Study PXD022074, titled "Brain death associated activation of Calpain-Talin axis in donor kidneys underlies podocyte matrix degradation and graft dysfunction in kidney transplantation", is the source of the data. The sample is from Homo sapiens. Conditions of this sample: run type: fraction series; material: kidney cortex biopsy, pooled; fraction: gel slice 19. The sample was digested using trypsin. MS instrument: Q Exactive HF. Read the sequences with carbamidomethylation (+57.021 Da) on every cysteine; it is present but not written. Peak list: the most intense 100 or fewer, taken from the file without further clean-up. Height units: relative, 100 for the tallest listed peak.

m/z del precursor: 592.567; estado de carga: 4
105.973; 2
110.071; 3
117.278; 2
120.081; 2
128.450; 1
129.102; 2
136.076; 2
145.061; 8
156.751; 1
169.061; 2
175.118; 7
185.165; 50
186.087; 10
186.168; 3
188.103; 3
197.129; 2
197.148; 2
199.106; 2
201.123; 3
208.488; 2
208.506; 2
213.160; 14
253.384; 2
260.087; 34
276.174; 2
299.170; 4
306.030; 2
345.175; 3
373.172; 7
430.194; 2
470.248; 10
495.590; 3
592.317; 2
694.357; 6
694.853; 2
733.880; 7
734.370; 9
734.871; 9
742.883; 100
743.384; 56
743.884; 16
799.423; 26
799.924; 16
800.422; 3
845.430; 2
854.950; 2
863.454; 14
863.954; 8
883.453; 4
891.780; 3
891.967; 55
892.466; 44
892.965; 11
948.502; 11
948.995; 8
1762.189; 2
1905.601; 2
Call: VLSGDLGQLPTGIRDFVEHSAR
Confidence: fairly high
Close rivals: none
Modified residues: none | Elemental formula: C103H167N31O33 | Calculated monoisotopic mass: 2366.2343 Da | Bonds covered: 10 of 21
Fragment ions: y13^2 (742.883) | y13^2+i (743.384) | y16^2 (891.967) | a2 (185.165) | y16^2+i (892.466) | internal-SGD (260.087) | y14^2 (799.423) | y13^2+2i (743.884) | y14^2+i (799.924) | b2 (213.160) | y15^2 (863.454) | y16^2+2i (892.965) | y17^2 (948.502) | y4 (470.248) | internal-GQ (186.087) | y13-NH3^2+i (734.871) | y13-NH3^2 (734.370) | y15^2+i (863.954) | internal-SG (145.061) | y17^2+i (948.995) | y13-H2O^2 (733.880) | y1 (175.118) | internal-LSGD (373.172) | y12^2 (694.357) | y16-NH3^2 (883.453) | internal-LGQ (299.170) | y13^3 (495.590) | a2+i (186.168) | internal-LS (201.123) | y14^2+2i (800.422) | imm. H (110.071) | imm. F (120.081) | y7 (845.430) | y12^2+i (694.853) | internal-PT (199.106) | y15-NH3^2 (854.950)